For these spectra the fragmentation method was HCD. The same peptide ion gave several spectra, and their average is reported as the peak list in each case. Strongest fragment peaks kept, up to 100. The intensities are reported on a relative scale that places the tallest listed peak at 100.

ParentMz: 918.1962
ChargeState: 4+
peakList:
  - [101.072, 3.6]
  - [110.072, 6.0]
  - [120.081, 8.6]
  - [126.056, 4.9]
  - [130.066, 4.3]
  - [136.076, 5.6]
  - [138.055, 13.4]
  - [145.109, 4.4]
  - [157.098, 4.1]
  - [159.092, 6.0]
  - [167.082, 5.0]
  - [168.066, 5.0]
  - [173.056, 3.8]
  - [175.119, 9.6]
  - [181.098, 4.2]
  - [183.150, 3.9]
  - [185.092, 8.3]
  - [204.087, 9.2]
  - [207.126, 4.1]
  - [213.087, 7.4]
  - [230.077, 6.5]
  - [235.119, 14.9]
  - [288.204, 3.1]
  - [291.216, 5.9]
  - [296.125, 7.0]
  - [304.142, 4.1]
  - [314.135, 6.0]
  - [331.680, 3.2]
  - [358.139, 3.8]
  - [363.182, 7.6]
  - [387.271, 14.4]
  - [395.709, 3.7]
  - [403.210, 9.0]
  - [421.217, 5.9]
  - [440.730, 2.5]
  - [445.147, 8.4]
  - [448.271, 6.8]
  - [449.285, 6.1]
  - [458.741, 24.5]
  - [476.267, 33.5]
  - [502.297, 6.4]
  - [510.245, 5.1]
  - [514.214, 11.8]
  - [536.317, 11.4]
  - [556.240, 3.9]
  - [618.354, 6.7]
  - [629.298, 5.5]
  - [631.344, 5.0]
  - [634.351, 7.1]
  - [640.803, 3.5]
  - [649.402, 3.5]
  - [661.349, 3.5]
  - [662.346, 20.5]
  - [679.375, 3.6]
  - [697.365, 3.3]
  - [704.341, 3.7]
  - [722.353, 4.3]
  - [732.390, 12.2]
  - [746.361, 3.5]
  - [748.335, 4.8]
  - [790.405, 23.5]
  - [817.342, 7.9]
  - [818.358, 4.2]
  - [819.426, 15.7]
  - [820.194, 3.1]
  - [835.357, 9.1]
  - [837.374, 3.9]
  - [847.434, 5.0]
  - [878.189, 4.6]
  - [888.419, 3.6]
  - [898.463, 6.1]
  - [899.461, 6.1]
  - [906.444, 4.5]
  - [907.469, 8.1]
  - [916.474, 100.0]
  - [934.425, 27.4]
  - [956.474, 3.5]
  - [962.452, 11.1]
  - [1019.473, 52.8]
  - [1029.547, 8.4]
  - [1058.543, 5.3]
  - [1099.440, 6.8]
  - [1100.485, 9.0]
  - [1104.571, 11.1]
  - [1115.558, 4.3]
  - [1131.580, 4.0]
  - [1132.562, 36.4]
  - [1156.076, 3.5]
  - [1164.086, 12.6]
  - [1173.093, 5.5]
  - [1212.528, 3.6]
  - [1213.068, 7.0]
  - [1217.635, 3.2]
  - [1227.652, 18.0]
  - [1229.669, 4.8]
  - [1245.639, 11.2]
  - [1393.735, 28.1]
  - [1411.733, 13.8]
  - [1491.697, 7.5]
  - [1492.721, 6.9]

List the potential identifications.
(itraq4)-SMLWQGDGLLPDTAEPHSVPS(ph)PTLPSTEDVIR
Confidence: 95%

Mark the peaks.
916.474 = y8, 1019.473 = b8, 1132.562 = b9, 476.267 = b3, 1393.735 = y13-H3PO4, 458.741 = y8++, 790.405 = b5, 662.346 = b4, 1227.652 = y11, 819.426 = y7, 235.119 = int PH, 387.271 = y3, 1164.086 = y22-H3PO4++, 732.390 = y6, 514.214 = int PDTAE, 1245.639 = b10, 1104.571 = a9, 962.452 = b7, 175.119 = y1, 1029.547 = y9, 185.092 = int PS, 907.469 = y17-H3PO4++, 363.182 = b2, 1491.697 = y13, 213.087 = int PD, 634.351 = a4, 296.125 = int PDT-H2O, 1213.068 = y22++, 1492.721 = y13 M+1, 448.271 = a3, 230.077 = int GDG, 502.297 = y4, 899.461 = y8-NH3, 898.463 = y8-H2O, 159.092 = immonium W, 110.072 = immonium H, 314.135 = int PDT, 421.217 = int PHSV, 631.344 = y5, 167.082 = int PS-H2O, 847.434 = b6, 145.109 = whole tag, 157.098 = int PS-CO, 207.126 = int PH-CO, 358.139 = int QGDG, 173.056 = int GD, 101.072 = immonium Q, 746.361 = y13++, 956.474 = y17++, 697.365 = y13-H3PO4++, 1217.635 = a10, 288.204 = y2

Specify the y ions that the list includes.
y1, y2, y3, y4, y5, y6, y7, y8, y9, y11, y13, y17 and y22.